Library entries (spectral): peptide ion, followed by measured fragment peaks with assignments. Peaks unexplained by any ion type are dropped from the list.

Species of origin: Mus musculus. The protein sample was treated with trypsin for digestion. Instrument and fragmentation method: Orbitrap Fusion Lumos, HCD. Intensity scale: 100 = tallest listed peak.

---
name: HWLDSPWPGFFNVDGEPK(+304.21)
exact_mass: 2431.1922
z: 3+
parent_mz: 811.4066
mass: [110.071,120.081,155.082,159.091,186.124,214.119,256.145,262.119,274.690,284.140,296.151,302.098,302.150,305.215,324.146,371.172,419.219,437.230,449.218,451.320,534.246,548.374,552.257,563.263,621.283,639.289,659.406,662.331,708.349,734.439,736.344,849.464,894.427,904.412,922.422,948.532,1062.577,1076.490,1223.565]
I: [9,16,12,4,4,2,2,5,19,3,11,2,10,11,19,4,5,4,2,26,2,100,9,9,5,11,2,8,2,14,4,16,11,2,22,3,3,6,4]
ion: ["Imm-H","Imm-F","int(PG)","Imm-W","int(NV-CO)","int(NV)","int(PW-CO)","int(FN)","y2(2+)","int(PW)","a2","int(DGE)","int(PGF)","cleaved tag","b2","int(SPW)","b3-H2O","b3","int(PGFF)","y1","b4-H2O","y2","b4","int(PGFFN)","b5-H2O","b5","y3-H2O","int(PGFFNV)","a6","y4","b6","y5","a7","b7-H2O","b7","y6","y7","b9","b10"]
Confidence: 0.99

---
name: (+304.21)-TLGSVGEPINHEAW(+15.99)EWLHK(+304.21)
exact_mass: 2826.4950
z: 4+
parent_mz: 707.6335
mass: [102.055,110.071,159.092,183.149,187.071,211.144,294.693,305.214,325.187,351.235,381.152,406.261,451.320,519.347,576.367,588.380,627.331,645.390,662.325,663.401,701.463,703.129,762.466,769.907,770.414,778.402,805.429,819.493,835.428,887.544,906.473,920.536,940.494,948.532,970.988,1289.691]
I: [14,36,41,16,11,9,57,19,11,8,8,16,100,8,15,76,16,16,11,59,26,8,17,8,12,17,19,39,23,9,12,13,27,62,35,9]
ion: ["Imm-E","Imm-H","Imm-W","int(PI-CO)","int(GE)","int(PI)","y2(2+)","cleaved tag","int(PIN)","y3(2+)","int(NHE)","b1","y1","b2","b3","y2","y12(3+)","b4-H2O","int(PINHEA)","b4","y3","precursor-H2O(4+)","b5","b12(2+)","b12(2+) 13C","y9(2+)","b13(2+)","b6","y10(2+)","y4","b14(2+)","a7","y12(2+)","b7","b15(2+)","y7"]
Confidence: 0.90

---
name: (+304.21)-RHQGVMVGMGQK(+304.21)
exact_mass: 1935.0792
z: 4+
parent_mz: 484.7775
mass: [101.071,104.053,110.071,161.075,186.088,189.069,226.164,281.680,305.215,310.191,383.719,392.231,433.252,441.766,451.321,498.774,507.286,556.821,562.354,576.818,579.380,585.331,619.374,636.401,650.851,679.363,1169.660]
I: [7,18,3,3,6,3,6,13,14,3,3,5,5,32,89,3,55,19,8,4,7,100,11,15,7,5,4]
ion: ["Imm-Q","Imm-M","Imm-H","int(GM-CO)","int(QG)","int(GM)","y1(2+)","y2-NH3(2+)","cleaved tag","y3-NH3(2+)","b4-NH3(2+)","b4(2+)","b5-NH3(2+)","b5(2+)","y1","b6-NH3(2+)","b6(2+)","b7(2+)","y2-NH3","b8-NH3(2+)","y2","b8(2+)","y3-NH3","y3","b9(2+)","b10(2+)","b8"]
Confidence: 0.99

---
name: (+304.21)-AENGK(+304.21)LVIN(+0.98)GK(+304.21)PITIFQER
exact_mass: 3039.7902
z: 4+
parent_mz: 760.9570
mass: [120.080,175.119,305.214,376.252,432.221,505.295,554.837,579.288,611.377,660.912,680.086,692.375,717.452,746.945,756.702,756.949,774.970,793.425,804.460,861.002,910.535,986.535,1003.559,1492.885,1607.911,1720.998]
I: [10,49,35,21,10,14,23,16,38,36,38,11,14,85,11,13,34,24,24,20,14,9,100,21,10,10]
ion: ["Imm-F","y1","cleaved tag","b1","y3","b2","b5(2+)","y4","b6(2+)","b7(2+)","b11(3+)","y5","b8(2+)","y10(2+)","precursor-NH3(4+)","precursor-NH3(4+) 13C","b9(2+)","y6","y11(2+)","y12(2+)","y13(2+)","y8-NH3","y8","y10","y11","y12"]
Confidence: 0.99

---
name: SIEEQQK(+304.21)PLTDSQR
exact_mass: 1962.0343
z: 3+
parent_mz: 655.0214
mass: [101.071,102.055,173.129,175.119,201.124,230.113,240.098,241.082,258.108,259.092,305.215,330.166,369.140,387.152,390.210,459.208,505.237,561.369,606.284,624.866,625.367,688.897,719.370,752.923,799.402,816.422,881.971]
I: [6,4,56,16,26,3,12,11,6,8,27,9,9,6,26,4,5,7,11,13,16,7,7,6,7,100,4]
ion: ["Imm-Q","Imm-E","a2","y1","b2","int(EQ-CO)","int(EQ-H2O)","int(EE-H2O)","int(EQ)","int(EE)","cleaved tag","b3","int(EEQ-H2O)","int(EEQ)","y3","b4","y4","int(QK(+304.21))","y5","y8(2+)","y8(2+) 13C","y9(2+)","y6","y10(2+)","y7-NH3","y7","y12(2+)"]
Confidence: 0.99